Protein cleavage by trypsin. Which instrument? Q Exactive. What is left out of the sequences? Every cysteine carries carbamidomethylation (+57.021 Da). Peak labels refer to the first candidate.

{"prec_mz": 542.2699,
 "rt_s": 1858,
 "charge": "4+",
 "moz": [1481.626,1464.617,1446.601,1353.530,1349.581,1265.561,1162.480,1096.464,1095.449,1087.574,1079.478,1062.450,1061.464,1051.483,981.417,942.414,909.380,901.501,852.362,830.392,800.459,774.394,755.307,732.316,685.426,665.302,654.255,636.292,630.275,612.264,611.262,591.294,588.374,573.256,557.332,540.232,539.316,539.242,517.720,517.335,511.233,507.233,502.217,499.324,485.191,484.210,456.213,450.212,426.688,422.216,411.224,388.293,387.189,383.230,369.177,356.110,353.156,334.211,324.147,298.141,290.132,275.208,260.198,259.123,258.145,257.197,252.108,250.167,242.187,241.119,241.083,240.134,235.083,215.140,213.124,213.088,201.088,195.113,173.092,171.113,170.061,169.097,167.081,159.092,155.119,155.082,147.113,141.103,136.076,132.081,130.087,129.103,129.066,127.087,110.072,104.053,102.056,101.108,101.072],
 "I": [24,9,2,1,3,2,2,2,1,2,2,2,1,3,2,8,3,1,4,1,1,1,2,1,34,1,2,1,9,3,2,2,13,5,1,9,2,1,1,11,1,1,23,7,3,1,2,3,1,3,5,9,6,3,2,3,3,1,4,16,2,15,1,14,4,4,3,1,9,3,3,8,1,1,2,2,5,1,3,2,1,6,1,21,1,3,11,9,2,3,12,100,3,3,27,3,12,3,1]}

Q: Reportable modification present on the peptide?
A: No modifications to list.

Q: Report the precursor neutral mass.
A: The neutral mass is 2165.050 Da, from (m/z − 1.00728) × 4.

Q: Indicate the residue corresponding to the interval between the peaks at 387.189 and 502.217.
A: Between the peaks lies a gap of 115.028, matching aspartate (D), for which the residue mass is 115.027.

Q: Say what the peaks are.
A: internal AG-CO at 101.072, a1 at 101.108, Imm-E at 102.056, Imm-H at 110.072, internal GP-CO at 127.087, internal AG at 129.066, y1-H2O at 129.103, y1-NH3 at 130.087, internal PA-CO at 141.103, y1 at 147.113, internal GP at 155.082, Imm-W at 159.092, internal PA at 169.097, internal AE-CO at 173.092, internal AE at 201.088, internal DP at 213.088, b2-H2O at 240.134, b2-NH3 at 241.119, internal LK at 242.187, y4-H2O 2+ at 250.167, internal NH at 252.108, y2-H2O at 257.197, b2 at 258.145, y2 at 275.208, internal PAE at 298.141, internal HW at 324.147, y6-H2O 2+ at 334.211, internal TNH at 353.156, b3-H2O at 369.177, b3 at 387.189, y3 at 388.293, internal PAEL at 411.224, internal PTNH at 450.212, b12 3+ at 456.213, b4-H2O at 484.210, b4-NH3 at 485.191, y4-H2O at 499.324, b4 at 502.217, y4 at 517.335, internal PAELK at 539.316, b5 at 573.256, y5 at 588.374, b6-H2O at 612.264, b6 at 630.275, internal PTNHW at 636.292, y6 at 685.426, b13-H2O 2+ at 732.316, y7 at 800.459, y8 at 901.501, b9 at 942.414, a10 at 1051.483, b10-H2O at 1061.464, b10-NH3 at 1062.450, b10 at 1079.478, y9 at 1087.574, b11 at 1265.561, b12-NH3 at 1349.581, b13-NH3 at 1464.617, b13 at 1481.626

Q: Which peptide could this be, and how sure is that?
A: {"KEEDAGPTNHWTDPAELKK": "99%"}

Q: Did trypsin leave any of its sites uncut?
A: Cleavage did not occur after K1 and K18; the total is 2.